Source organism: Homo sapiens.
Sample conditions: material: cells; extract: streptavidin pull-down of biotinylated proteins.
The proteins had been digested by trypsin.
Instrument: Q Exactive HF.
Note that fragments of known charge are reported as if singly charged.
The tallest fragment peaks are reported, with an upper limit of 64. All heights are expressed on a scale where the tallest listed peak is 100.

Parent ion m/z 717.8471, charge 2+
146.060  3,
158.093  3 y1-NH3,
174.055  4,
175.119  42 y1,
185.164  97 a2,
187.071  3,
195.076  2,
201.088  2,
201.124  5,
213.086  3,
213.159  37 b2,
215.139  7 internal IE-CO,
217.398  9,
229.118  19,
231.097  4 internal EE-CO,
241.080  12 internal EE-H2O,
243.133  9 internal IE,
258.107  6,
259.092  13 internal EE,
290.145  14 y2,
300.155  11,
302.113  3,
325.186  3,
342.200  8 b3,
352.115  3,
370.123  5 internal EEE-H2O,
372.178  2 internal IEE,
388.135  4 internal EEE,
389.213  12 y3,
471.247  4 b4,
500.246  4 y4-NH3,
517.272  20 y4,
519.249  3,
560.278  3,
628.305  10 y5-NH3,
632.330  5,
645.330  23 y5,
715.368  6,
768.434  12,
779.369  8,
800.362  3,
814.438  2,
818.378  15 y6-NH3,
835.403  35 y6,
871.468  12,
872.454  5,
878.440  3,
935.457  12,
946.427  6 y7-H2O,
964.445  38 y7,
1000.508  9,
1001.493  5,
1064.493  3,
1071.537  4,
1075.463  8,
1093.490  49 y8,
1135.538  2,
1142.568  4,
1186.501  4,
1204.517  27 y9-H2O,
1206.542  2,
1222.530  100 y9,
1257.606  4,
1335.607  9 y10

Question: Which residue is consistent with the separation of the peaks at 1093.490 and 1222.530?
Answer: Spacing 129.040 -> glutamate (E), residue mass 129.043.

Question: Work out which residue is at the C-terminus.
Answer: R (arginine).

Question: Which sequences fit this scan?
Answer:
1) VIEEEW[Trp->Kynurenin]QQVDR - 90%

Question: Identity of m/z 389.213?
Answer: The ion observed at m/z 389.213 is y3. It represents the last 3 residues (VDR), charge 1+.